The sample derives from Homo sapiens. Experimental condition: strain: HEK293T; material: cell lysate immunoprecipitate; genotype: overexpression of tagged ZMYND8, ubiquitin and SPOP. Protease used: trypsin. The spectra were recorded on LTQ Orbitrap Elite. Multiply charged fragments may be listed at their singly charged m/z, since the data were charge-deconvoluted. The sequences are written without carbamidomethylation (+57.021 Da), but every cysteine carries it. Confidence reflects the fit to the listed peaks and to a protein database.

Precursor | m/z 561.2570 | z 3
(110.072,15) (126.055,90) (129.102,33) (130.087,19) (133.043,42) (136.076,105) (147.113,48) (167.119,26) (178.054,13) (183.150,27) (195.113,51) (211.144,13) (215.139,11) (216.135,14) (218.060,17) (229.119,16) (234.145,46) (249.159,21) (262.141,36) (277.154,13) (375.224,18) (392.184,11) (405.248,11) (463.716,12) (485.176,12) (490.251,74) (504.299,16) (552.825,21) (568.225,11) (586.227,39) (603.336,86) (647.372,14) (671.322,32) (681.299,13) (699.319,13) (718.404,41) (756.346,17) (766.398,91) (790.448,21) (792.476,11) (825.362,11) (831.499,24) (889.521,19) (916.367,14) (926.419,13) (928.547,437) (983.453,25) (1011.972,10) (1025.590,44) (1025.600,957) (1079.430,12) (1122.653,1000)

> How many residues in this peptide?
Peptide length = 14 residues.

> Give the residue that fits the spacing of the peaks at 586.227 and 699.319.
Observed 113.092, residue mass 113.084, matched to leucine or isoleucine (L/I).

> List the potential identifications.
TMHDTIGCYLDIDK, very high, 99%

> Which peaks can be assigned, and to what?
mz,ion
136.076,immonium Y
766.398,y6
603.336,y5
490.251,y4
147.113,y1
133.043,immonium C(cam)
586.227,b5
262.141,y2
129.102,y1-H2O
671.322,a6
983.453,y8
130.087,y1-NH3
375.224,y3
110.072,immonium H
916.367,b8
681.299,b6-H2O
699.319,b6
1079.430,b9
463.716,y7++
568.225,b5-H2O

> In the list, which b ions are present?
b5, b6, b8 and b9.

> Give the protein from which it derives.
ATP-dependent RNA helicase DDX1 (DDX1, Q92499), residues 187 to 200.